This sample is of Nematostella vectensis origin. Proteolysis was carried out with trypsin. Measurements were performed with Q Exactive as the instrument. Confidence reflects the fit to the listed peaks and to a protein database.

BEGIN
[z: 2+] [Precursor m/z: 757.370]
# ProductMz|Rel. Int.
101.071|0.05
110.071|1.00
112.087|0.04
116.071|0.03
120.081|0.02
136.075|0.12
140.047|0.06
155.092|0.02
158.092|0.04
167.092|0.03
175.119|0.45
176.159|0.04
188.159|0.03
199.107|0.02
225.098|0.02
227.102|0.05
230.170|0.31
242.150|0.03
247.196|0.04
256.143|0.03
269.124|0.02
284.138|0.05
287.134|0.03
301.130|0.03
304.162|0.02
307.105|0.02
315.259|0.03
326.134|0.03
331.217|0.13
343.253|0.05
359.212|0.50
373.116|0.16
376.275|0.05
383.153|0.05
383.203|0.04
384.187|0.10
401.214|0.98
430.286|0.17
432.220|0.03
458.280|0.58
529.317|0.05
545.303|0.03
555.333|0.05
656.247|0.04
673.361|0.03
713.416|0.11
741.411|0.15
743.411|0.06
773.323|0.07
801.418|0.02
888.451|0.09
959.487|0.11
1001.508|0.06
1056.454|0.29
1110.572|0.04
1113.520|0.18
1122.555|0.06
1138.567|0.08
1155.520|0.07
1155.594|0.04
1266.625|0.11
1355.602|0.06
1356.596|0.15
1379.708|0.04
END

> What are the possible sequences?
(tmt)-EVPWPC(cam)DPER
Probability: 99%
Next best: none in contention

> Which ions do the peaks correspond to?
{"imm. R-NH3": 112.09, "y_1-NH3": 158.09, "y_1": 175.12, "int. PE-CO": 199.11, "int. PE": 227.10, "cleaved tag": 230.17, "int. PW-CO": 256.14, "int. PW": 284.14, "y_2-NH3": 287.13, "y_2": 304.16, "a_1": 331.22, "b_1": 359.21, "int. PC(cam)D": 373.12, "y_3-H2O": 383.20, "y_3-NH3": 384.19, "y_3": 401.21, "a_2": 430.29, "b_2": 458.28, "b_3": 555.33, "int. PWPC(cam)D": 656.25, "a_4": 713.42, "b_4": 741.41, "y_6": 773.32, "y_8": 1056.45, "b_7": 1113.52, "y_9": 1155.52}

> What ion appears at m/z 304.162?
The peak at m/z 304.162 belongs to y_2, i.e. the last 2 residues (ER), charge 1+.